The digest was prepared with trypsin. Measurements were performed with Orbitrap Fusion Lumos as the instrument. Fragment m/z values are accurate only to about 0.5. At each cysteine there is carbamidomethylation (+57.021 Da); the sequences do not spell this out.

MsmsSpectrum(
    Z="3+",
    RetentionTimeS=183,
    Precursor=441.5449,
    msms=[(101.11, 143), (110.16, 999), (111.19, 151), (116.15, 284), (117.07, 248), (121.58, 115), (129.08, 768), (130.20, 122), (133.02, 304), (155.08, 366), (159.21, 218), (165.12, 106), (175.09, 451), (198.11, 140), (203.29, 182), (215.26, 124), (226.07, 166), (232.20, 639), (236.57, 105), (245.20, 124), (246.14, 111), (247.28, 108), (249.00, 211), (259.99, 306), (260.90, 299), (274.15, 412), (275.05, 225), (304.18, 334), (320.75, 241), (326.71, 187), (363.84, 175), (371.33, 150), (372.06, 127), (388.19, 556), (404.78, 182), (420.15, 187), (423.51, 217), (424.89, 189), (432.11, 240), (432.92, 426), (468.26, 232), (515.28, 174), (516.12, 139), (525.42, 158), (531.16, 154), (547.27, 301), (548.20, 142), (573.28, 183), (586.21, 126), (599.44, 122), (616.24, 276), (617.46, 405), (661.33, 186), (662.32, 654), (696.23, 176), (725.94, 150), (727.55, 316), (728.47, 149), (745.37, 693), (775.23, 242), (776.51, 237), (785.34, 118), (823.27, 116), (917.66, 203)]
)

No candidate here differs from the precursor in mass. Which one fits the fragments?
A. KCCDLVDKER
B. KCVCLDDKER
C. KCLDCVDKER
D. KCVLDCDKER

KCVCLDDKER (B).

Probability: 0.99
Peaks accounted for:
* 101.11 = a1
* 175.09 = y1
* 274.15 = y4 2+
* 304.18 = y2
* 388.19 = b3 or y6 2+
* 432.11 = y3
* 468.26 = y7 2+
* 531.16 = b4-NH3
* 547.27 = y4
* 661.33 = b5
* 662.32 = y5